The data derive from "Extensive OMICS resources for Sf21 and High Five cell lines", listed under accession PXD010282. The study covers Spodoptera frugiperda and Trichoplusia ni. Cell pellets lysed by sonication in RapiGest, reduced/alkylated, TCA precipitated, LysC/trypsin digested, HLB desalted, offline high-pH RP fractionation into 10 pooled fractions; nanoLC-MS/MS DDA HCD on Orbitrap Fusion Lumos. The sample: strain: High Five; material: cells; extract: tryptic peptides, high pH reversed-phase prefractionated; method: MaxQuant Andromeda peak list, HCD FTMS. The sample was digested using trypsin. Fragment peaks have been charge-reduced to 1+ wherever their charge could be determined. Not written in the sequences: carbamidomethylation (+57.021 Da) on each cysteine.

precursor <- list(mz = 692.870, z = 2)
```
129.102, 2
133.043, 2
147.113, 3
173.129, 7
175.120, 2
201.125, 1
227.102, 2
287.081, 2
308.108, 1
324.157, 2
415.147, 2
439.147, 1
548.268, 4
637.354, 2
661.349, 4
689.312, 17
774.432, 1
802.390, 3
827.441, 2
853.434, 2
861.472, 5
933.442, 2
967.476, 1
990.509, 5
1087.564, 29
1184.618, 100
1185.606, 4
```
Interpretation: TVPPESLISENAK
How sure: secure
Competing matches: n/a
Mods: none
Formula: C60H101N15O22
Calculated mass: 1383.7246 Da
Share of listed intensity explained: 80%
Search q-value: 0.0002
Explained peaks:
y1-H2O: 129.10
y1: 147.11
a2: 173.13
b2: 201.13
PE internal: 227.10
PPE internal: 324.16
y5: 548.27
PPESLI internal: 637.35
y6: 661.35
y7: 774.43
y8: 861.47
y9: 990.51
y10: 1087.56
y11: 1184.62